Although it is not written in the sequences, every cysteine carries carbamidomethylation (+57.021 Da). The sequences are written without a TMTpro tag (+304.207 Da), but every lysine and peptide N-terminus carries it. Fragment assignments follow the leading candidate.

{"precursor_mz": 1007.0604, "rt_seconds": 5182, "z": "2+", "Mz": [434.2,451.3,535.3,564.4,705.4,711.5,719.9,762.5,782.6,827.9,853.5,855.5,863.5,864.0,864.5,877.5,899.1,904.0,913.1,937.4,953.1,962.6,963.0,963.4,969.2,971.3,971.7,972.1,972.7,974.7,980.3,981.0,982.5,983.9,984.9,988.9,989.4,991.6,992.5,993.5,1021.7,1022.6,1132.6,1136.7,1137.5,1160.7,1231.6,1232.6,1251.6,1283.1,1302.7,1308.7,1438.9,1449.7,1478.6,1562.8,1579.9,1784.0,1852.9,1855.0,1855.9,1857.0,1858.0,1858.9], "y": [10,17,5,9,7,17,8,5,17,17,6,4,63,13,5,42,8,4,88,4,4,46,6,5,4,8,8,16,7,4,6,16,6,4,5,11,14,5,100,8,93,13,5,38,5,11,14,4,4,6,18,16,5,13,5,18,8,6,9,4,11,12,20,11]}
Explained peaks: 451.3 y1, 711.5 y3, 782.6 y4, 853.5 y5, 1021.7 y7, 1136.7 y8, 1251.6 y9, 1308.7 y10, 1579.9 y13, 434.2 b1, 535.3 b2, 705.4 b4, 762.5 b5, 877.5 b6, 992.5 b7, 1160.7 b9, 1231.6 b10, 1302.7 b11, 1449.7 b12, 1562.8 b13, 1132.6 a9, 564.4 a3 or y2, 993.5 b7 iso1, 1022.6 y7 iso1, 1137.5 y8 iso1, 1232.6 b10 iso1
Proposed peptide: ETGLGDDPAAAFLK
Est. probability: 0.99
Modified residues: only the fixed ones
Calculated mass: 2012.1076 Da
Precursor mass error: -0.6 ppm
Precursor neutral mass: 2012.106 Da
Residues the ladder does not order: G3-L4, P8-A9

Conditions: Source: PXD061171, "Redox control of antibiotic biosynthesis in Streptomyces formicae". Organism of origin: Streptomyces formicae. Sample conditions: material: whole-cell biomass; medium: SFM agar; time: 5 days growth. The protease used was trypsin. Spectra were acquired by CID fragmentation; the instrument was Orbitrap Eclipse. Fragment tolerance: 0.5 m/z.